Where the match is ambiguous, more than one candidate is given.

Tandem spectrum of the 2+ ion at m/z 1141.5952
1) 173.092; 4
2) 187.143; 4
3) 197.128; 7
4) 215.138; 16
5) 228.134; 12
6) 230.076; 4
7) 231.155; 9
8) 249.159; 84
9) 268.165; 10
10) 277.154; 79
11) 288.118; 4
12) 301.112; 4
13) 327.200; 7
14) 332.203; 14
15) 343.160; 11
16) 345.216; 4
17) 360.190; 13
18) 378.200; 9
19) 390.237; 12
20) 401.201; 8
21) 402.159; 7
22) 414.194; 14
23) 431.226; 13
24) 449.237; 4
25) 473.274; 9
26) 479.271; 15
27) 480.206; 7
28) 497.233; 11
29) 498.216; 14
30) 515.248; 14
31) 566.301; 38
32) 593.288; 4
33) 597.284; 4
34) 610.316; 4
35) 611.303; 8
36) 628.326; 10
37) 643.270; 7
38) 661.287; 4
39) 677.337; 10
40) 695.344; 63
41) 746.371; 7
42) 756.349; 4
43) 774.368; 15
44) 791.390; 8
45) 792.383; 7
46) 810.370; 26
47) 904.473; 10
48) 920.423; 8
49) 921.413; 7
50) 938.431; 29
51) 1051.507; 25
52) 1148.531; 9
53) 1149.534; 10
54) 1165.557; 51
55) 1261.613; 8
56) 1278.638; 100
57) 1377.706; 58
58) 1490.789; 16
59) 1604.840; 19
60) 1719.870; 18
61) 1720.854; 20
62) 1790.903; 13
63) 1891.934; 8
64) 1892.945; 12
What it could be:
#1 IYLTADNLVLNLQDESFTRG, 90%
Modified residues: none
Formula: C101H160N26O34
Error: +7.4 ppm
Bond coverage: 5 of 19
Observed mass: 2281.176 Da
Stretches of unproven order: I1-Y2, T4-A5, D6-N7, V9-G20
Fragment matches: a2 (249.159); b2 (277.154); y15 (1720.854); b7-NH3 (774.368); ADNL internal (414.194); YLT-H2O internal (360.190); b3 (390.237); DNL internal (343.160); b8 (904.473); y10-H2O M+1 (1149.534); y10-H2O (1148.531); b4-H2O (473.274); YLT internal (378.200); b7 (791.390); LTAD internal (401.201); y11-H2O (1261.613); NLV internal (327.200); TADN internal (402.159); TAD internal (288.118); ADN internal (301.112); YLTA internal (449.237)

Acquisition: Species: Homo sapiens. Experimental condition: strain: HEK293; material: NOX4 co-immunoprecipitate from cell lysate; treatment: bait: anti-NOX4 antibody; mixed: NOX4 overexpressing versus control HEK293 cells; fraction: gel slice 04. MS/MS fragmentation: HCD.